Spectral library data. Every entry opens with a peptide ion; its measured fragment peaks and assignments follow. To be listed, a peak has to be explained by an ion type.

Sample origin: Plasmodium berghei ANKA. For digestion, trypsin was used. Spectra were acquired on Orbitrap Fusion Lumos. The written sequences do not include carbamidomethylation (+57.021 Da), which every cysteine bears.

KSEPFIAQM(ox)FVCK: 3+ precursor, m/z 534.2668
147.113 13 y1
307.144 71 y2
406.214 23 y3
553.281 28 y4
589.301 100 b5
636.320 20 y5-CH4SO
700.319 34 y5
702.383 57 b6
764.377 15 y6-CH4SO
828.380 17 y6
835.415 27 y7-CH4SO
899.415 28 y7
Estimated probability: 99%

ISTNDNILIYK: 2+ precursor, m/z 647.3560
129.102 17 y1-H2O
130.086 13 y1-NH3
147.113 24 y1
173.129 42 a2
201.124 40 b2
284.161 12 b3-H2O
310.177 82 y2
423.263 29 y3
457.204 19 internal NDNI
536.347 35 y4
741.341 15 b7-NH3
763.476 26 y6
878.502 36 y7
975.519 20 y8-NH3
992.542 47 y8
1093.591 58 y9
1180.622 100 y10
Estimated probability: 99%

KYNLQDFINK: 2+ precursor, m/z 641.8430
120.081 12 imm. F
129.102 100 y1-H2O
130.087 13 y1-NH3
147.113 23 y1
261.157 47 y2
747.368 24 y6-NH3
762.378 20 b6
909.447 28 b7
991.523 43 y8
1154.595 43 y9
Estimated probability: 99%

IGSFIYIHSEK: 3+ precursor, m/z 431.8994
120.081 85 imm. F
129.102 10 y1-H2O
130.086 8 y1-NH3
136.076 19 imm. Y
143.118 15 a2
145.061 4 internal GS
147.113 16 y1
171.113 20 b2
207.113 34 internal SF-CO
225.099 8 internal HS
233.165 29 internal FI-CO
235.108 15 internal SF
249.160 9 internal IY-CO
251.151 6 internal IH
258.145 4 b3
261.160 9 internal FI
274.119 48 internal GSF-H2O
276.156 4 y2
277.156 6 internal IY
292.130 16 internal GSF
338.183 4 internal IHS
348.192 3 internal SFI
354.142 7 internal HSE
363.188 23 y3
377.219 7 a4
387.204 3 b4-H2O
388.701 6 y6²⁺
405.214 5 b4
414.214 18 internal YIH
424.225 5 internal FIY
445.243 7 y7²⁺
467.228 3 internal IHSE
482.237 11 y4-H2O
500.248 50 y4
527.299 3 internal IYIH
590.804 3 y10²⁺
613.332 31 y5
663.353 3 b6-H2O
758.386 8 y6-H2O
776.396 100 y6
871.466 5 y7-H2O
889.480 35 y7
1036.546 4 y8
Estimated probability: 99%